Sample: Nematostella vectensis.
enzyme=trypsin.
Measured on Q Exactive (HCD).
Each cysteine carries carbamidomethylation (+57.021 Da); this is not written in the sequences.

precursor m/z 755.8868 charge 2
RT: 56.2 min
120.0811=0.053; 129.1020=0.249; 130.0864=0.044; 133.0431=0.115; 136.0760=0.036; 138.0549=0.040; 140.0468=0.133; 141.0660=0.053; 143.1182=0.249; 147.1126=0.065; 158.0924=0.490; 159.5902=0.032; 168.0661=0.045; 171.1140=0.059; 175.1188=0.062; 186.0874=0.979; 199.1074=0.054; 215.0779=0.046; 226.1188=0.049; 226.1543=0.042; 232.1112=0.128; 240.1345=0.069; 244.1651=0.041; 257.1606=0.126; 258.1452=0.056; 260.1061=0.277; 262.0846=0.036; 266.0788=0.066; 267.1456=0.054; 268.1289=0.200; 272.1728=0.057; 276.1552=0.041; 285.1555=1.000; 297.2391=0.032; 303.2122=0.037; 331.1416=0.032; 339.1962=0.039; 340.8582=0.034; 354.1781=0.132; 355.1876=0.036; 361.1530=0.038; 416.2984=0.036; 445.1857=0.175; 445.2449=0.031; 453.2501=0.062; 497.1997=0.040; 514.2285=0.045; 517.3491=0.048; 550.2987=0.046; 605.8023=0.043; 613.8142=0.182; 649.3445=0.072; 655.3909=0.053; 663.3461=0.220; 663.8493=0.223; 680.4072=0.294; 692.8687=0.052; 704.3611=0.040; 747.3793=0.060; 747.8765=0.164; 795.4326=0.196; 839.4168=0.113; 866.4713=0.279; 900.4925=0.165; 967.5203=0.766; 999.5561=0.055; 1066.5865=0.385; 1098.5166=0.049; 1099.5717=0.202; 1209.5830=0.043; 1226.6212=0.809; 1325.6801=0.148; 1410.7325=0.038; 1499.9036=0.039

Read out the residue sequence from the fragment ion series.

Precursor neutral mass is 1509.759 Da (m/z 755.8868, charge state 2+).

y ladder as read from the C-terminus, with water plus a proton (19.018) as the base:
y1 147.1126: +128.0948 = K
y2 303.2122: +156.0996 = R
y3 416.2984: +113.0862 = L/I
y4 517.3491: +101.0507 = T
y5 680.4072: +163.0581 = Y
y6 795.4326: +115.0254 = D
y7 866.4713: +71.0387 = A
y8 967.5203: +101.0490 = T
y9 1066.5865: +99.0662 = V
y10 1226.6212: +160.0347 = C(+57.02)
y11 1325.6801: +99.0589 = V
Subtract the last y ion from the whole peptide (MH+): 185.09 = possibly A + N, or G + Q

b series, read from the N-terminus, starting from a proton (1.007):
b2 186.0874: +185.0801 = possibly A + N, or G + Q
b3 285.1555: +99.0681 = V
b4 445.1857: +160.0302 = C(+57.02)

Partial sequence: (185.0801 Da)VCVTADYTLRK. L stands for leucine or isoleucine, which have the same mass.

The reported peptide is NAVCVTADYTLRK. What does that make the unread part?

Gap 185.0801 -> NA (185.080)
The peptide's calculated mass is 1509.761 Da.

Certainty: very high
Peak identities: 129.1020: y1-H2O, 130.0864: y1-NH3, 133.0431: C(cam) immonium, 136.0760: Y immonium, 143.1182: int(AV-CO), 147.1126: y1, 158.0924: a2, 171.1140: int(AV), 186.0874: b2, 232.1112: int(VC-CO), 257.1606: a3, 260.1061: int(VC), 267.1456: b3-H2O, 268.1289: b3-NH3, 285.1555: b3, 303.2122: y2, 331.1416: int(AVC), 361.1530: int(CVT), 416.2984: y3, 445.1857: b4, 517.3491: y4, 613.8142: y10^2, 663.3461: y11^2, 663.8493: y11^2 iso1, 680.4072: y5, 747.3793: prec-NH3^2, 795.4326: y6, 866.4713: y7, 967.5203: y8, 1066.5865: y9, 1209.5830: y10-NH3, 1226.6212: y10, 1325.6801: y11